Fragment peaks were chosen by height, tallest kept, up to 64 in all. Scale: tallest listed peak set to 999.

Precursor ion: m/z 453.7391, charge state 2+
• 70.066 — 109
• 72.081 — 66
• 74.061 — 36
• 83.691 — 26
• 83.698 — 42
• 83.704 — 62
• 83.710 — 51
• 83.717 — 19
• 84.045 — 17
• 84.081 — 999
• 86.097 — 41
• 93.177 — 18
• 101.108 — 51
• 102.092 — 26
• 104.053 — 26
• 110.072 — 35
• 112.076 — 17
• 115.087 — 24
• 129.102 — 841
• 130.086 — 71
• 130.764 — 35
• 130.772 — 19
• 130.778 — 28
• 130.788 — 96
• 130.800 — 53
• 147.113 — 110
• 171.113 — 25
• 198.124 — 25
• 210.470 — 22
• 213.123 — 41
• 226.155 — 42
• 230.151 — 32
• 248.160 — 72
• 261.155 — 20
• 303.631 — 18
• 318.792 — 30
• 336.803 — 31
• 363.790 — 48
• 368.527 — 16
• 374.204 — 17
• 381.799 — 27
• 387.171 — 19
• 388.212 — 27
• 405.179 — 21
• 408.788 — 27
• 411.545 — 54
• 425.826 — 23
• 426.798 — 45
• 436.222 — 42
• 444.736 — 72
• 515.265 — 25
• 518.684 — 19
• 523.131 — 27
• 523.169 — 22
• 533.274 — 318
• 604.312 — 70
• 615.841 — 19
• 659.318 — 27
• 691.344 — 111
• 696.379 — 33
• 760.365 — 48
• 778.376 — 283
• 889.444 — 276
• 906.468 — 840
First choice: KSSAPGMTK
P(correct): 0.99
Formula: C37H67N11O13S
Monoisotopic mass: 905.4641 Da
Precursor error: -0.4 ppm
Bond coverage: 7 of 8
Species: Homo sapiens
Observed mass: 905.464 Da
Order taken from the database: G6-M7
Annotation: imm(P) = 70.07 | imm(T) = 74.06 | imm(K-NH3) = 84.08 | a(1)+ = 101.11 | imm(M) = 104.05 | y(1)-H2O+ = 129.10 | y(1)-NH3+ = 130.09 | y(1)+ = 147.11 | b(2)-H2O+ = 198.12 | y(2)-H2O+ = 230.15 | y(2)+ = 248.16 | b(4)+ = 374.20 | internal-PGMT = 387.17 | y(4)+ = 436.22 | precursor-H2O++ = 444.74 | y(5)-H2O+ = 515.27 | y(5)+ = 533.27 | y(6)+ = 604.31 | b(7)+ = 659.32 | y(7)+ = 691.34 | b(8)+ = 760.37 | y(8)+ = 778.38 | precursor+ = 906.47

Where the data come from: In terms of species, the sample is from Homo sapiens. Sample details: material: lung tumor tissue; clinical group: non-small cell lung carcinoma; extract: MHC class I immunoprecipitation (W6/32), eluted peptides. These peptides were analyzed without prior protease digestion. Instrument of acquisition: orbitrap.